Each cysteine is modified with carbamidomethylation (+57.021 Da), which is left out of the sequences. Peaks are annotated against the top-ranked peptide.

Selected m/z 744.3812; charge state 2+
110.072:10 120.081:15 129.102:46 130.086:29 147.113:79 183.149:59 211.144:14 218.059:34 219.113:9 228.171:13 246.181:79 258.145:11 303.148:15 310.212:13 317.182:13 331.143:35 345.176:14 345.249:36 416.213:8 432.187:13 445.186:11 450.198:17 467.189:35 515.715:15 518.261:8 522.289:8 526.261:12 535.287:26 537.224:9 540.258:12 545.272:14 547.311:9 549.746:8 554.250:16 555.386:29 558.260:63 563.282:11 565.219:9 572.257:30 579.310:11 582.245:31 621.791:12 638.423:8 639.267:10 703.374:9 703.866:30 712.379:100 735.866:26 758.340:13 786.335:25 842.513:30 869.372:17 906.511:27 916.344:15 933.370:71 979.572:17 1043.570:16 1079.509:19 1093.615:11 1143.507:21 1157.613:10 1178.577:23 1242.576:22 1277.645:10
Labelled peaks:
712.379  prec-CH4SO(2+)
147.113  y1
246.181  y2
933.370  b8
183.149  internal PI-CO
129.102  y1-H2O
345.249  y3
331.143  b3
467.189  b8(2+)
218.059  b2
582.245  b5
842.513  y8-CH4SO
572.257  b10(2+)
555.386  y5
130.086  y1-NH3
906.511  y8
735.866  prec-NH3(2+)
786.335  b7
1178.577  b11-CH4SO
1242.576  b11
1143.507  b10
1079.509  b10-CH4SO
869.372  b8-CH4SO
979.572  y9-CH4SO
554.250  a5
1043.570  y9
515.715  b9(2+)
916.344  b8-NH3
120.081  imm F
303.148  a3
211.144  internal PI
310.212  internal PIV
228.171  y2-H2O
758.340  a7
621.791  b11(2+)
579.310  y10(2+)
445.186  b4
1093.615  y10-CH4SO
110.072  imm H
1277.645  b12-CH4SO
1157.613  y10
639.267  b6
547.311  y10-CH4SO(2+)
565.219  b5-NH3
522.289  y9(2+)
638.423  y6-CH4SO
Proposed peptide: CGINHGFM[+15.9949]PIVVK, very strong
Elemental formula: C66H106N18O17S2; Error: +3.6 ppm; Intensity explained: 81%; Measured neutral mass: 1486.748 Da; Peptide ends: one end was not made by the enzyme; Residues the ladder does not order: C1-G2

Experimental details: Sample organism: Legionella pneumophila. The digestion used trypsin. These are HCD spectra acquired on Q Exactive.